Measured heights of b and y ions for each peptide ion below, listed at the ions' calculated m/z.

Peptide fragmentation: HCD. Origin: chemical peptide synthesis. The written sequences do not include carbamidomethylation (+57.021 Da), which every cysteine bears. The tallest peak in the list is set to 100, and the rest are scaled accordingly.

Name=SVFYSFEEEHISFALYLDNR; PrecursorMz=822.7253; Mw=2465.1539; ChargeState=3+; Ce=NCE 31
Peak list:
175.119 (44) y1
187.108 (80) b2
289.162 (72) y2
334.176 (44) b3
517.273 (31) y4
674.854 (20) y11++
680.336 (41) y5
739.375 (11) y12++
793.420 (29) y6
864.457 (33) y7
868.418 (23) y14++
941.952 (24) y15++
985.468 (100) y16++
1011.526 (24) y8
1067.000 (55) y17++
1098.558 (82) y9
1140.534 (92) y18++
1211.642 (47) y10
1348.701 (15) y11
END

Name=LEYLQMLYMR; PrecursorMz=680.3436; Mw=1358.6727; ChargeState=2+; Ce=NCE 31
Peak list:
175.119 (12) y1
243.134 (81) b2
306.159 (11) y2
406.197 (35) b3
421.207 (2) y6++
469.223 (27) y3
477.749 (1) y7++
519.281 (3) b4
559.280 (1) y8++
582.307 (28) y4
647.340 (1) b5
713.347 (60) y5
778.380 (2) b6
841.406 (100) y6
954.490 (58) y7
1117.553 (86) y8
1246.596 (14) y9
END

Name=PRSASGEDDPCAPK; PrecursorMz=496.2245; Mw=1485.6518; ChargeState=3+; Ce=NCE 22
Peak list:
147.113 (3) y1
206.619 (1) b4++
244.166 (21) y2
250.135 (2) b5++
254.161 (2) b2
278.646 (2) b6++
286.647 (45) y5++
315.203 (8) y3
343.167 (50) b7++
344.160 (13) y6++
400.680 (46) b8++
401.674 (16) y7++
412.230 (5) b4
458.194 (100) b9++
466.195 (3) y8++
475.233 (9) y4
494.706 (3) y9++
499.262 (13) b5
506.720 (3) b10++
538.222 (2) y10++
556.284 (16) b6
572.286 (78) y5
586.735 (5) b11++
622.254 (9) b12++
685.326 (17) b7
687.313 (20) y6
800.353 (8) b8
802.340 (32) y7
915.380 (14) b9
931.383 (1) y8
988.404 (1) y9
END

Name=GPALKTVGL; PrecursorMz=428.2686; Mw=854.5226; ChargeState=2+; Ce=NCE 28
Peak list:
132.102 (33) y1
155.081 (74) b2
189.123 (52) y2
226.119 (43) b3
288.192 (4) y3
334.211 (1) b7++
339.203 (13) b4
351.231 (1) y7++
362.721 (1) b8++
389.239 (6) y4
399.758 (66) y8++
467.298 (6) b5
517.334 (63) y5
568.345 (11) b6
630.419 (60) y6
667.414 (19) b7
701.456 (100) y7
724.435 (25) b8
798.508 (1) y8
END

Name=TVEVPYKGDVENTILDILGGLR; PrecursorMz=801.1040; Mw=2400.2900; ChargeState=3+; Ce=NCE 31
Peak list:
175.119 (9) y1
201.123 (63) b2
288.203 (2) y2
330.166 (67) b3
345.224 (10) y3
402.246 (47) y4
429.234 (20) b4
515.330 (31) y5
628.414 (35) y6
666.328 (3) b12++
716.851 (15) b13++
743.441 (56) y7
773.393 (2) b14++
856.525 (100) y8
856.981 (9) y16++
938.512 (4) y17++
969.609 (22) y9
987.039 (30) y18++
989.494 (4) b9
1036.573 (4) y19++
1070.657 (7) y10
1088.562 (5) b10
1101.094 (5) y20++
1184.700 (8) y11
1217.605 (8) b11
1313.742 (2) y12
1331.648 (4) b12
1412.811 (3) y13
1584.859 (8) y15
END

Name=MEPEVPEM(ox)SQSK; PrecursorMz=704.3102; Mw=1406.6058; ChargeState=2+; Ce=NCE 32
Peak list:
147.113 (2) y1
234.145 (3) y2
261.090 (12) b2
358.143 (1) b3
362.203 (1) y3
411.687 (8) y7++
449.235 (4) y4
461.221 (5) y8++
487.186 (3) b4
574.269 (33) y10++
586.254 (2) b5
596.271 (4) y5
725.313 (3) y6
822.366 (100) y7
921.435 (19) y8
1050.477 (6) y9
1147.530 (18) y10
END

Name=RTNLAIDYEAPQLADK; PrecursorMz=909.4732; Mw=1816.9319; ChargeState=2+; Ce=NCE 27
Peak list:
147.113 (16) y1
262.140 (26) y2
333.177 (26) y3
372.199 (2) b3
446.261 (20) y4
474.251 (2) b8++
485.283 (3) b4
538.772 (7) b9++
556.320 (8) b5
574.291 (5) b10++
622.817 (2) b11++
669.404 (19) b6
671.372 (59) y6
686.846 (7) b12++
742.409 (26) y7
743.388 (11) b13++
778.907 (5) b14++
784.431 (59) b7
836.420 (5) b15++
871.452 (4) y8
947.495 (9) b8
1034.515 (31) y9
1076.537 (42) b9
1147.574 (100) b10
1149.542 (12) y10
1244.627 (2) b11
1262.626 (4) y11
1333.663 (3) y12
1372.686 (23) b12
1446.747 (1) y13
1485.770 (19) b13
1556.807 (20) b14
1661.838 (2) y15
1671.834 (20) b15
END

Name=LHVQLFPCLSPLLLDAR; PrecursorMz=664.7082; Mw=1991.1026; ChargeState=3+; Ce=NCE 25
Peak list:
246.156 (12) y2
251.150 (6) b2
399.248 (46) y7++
418.245 (4) b7++
442.764 (17) y8++
474.267 (14) y4
478.277 (4) b4
498.260 (13) b8++
554.802 (10) b9++
587.351 (15) y5
591.361 (17) b5
598.318 (25) b10++
627.847 (53) y11++
700.435 (9) y6
738.430 (65) b6
797.488 (100) y7
884.520 (41) y8
995.513 (17) b8
997.604 (13) y9
1108.597 (9) b9
1195.629 (16) b10
1254.688 (6) y11
END

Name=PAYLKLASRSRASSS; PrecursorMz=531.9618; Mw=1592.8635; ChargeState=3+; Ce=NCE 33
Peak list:
106.050 (2) y1
169.097 (25) b2
193.082 (1) y2
332.160 (11) b3
375.696 (1) y7++
419.212 (1) y8++
445.245 (2) b4
454.731 (3) y9++
511.273 (11) y10++
573.340 (1) b5
575.320 (30) y11++
594.284 (1) y6
631.862 (38) y12++
713.394 (100) y13++
748.913 (80) y14++
END

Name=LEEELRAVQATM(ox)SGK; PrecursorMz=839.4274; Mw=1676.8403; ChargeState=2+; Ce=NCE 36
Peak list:
147.113 (45) y1
204.134 (66) y2
243.134 (43) b2
291.166 (100) y3
438.202 (12) y4
539.249 (18) y5
940.510 (39) b8
1068.568 (35) b9
1240.653 (18) b11
END

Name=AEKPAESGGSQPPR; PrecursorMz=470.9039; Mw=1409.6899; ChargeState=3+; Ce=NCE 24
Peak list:
175.119 (8) y1
185.116 (13) y3++
201.087 (12) b2
272.172 (6) y2
292.661 (6) y5++
321.172 (7) y6++
357.177 (5) b7++
369.224 (100) y3
393.199 (9) y8++
414.198 (4) b9++
426.235 (5) b4
457.714 (12) b10++
457.720 (12) y9++
497.283 (20) y4
521.744 (6) b11++
541.765 (6) y11++
584.315 (10) y5
605.812 (22) y12++
626.314 (19) b6
641.337 (11) y6
670.334 (7) y13++
698.358 (12) y7
770.368 (7) b8
785.390 (8) y8
827.389 (5) b9
914.421 (5) b10
914.433 (5) y9
END

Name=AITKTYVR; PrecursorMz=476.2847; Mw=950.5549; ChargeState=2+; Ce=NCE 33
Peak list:
175.119 (24) y1
185.128 (29) b2
274.187 (3) y2
286.176 (5) b3
333.700 (12) y5++
384.224 (36) y6++
437.251 (15) y3
440.766 (10) y7++
515.319 (1) b5
538.298 (83) y4
666.393 (36) y5
767.441 (100) y6
777.451 (1) b7
880.525 (1) y7
END